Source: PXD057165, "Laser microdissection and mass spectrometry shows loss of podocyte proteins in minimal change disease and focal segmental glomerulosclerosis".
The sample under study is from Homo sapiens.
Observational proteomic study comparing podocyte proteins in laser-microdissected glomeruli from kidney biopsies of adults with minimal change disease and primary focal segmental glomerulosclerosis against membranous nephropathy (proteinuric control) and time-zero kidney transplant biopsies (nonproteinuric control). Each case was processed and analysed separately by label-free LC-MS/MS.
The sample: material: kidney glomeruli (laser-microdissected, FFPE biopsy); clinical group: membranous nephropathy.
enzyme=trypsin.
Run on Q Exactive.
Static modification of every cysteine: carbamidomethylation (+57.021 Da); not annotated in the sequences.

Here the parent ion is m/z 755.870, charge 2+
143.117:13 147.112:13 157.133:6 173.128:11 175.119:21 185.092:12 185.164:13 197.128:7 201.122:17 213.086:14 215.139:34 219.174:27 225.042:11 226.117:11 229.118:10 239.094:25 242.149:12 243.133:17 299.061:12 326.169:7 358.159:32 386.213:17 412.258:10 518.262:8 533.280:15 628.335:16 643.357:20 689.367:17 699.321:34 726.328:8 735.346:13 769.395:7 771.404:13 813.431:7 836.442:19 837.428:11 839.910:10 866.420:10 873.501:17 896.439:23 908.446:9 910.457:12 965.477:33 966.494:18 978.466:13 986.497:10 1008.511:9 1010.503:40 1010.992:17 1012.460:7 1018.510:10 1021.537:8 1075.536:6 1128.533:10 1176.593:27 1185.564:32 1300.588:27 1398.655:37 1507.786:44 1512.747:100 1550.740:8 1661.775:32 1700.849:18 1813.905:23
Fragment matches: y1 175.12 | y3 386.21 | y4 533.28 | y5 689.37 | y6 836.44 | y7 965.48 | y8 1128.53 | y9 1185.56 | y10 1300.59 | y11^2+ 699.32 | b3 326.17 | b8 978.47
Call: LPDGYEFK(fo)FPNR - 0.90
PTMs: formylation on K8
Calculated mass: 1509.7252 Da
Matched intensity: 21%
Bonds covered: 10 of 11
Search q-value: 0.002
Species: Homo sapiens
Measured neutral mass: 1509.725 Da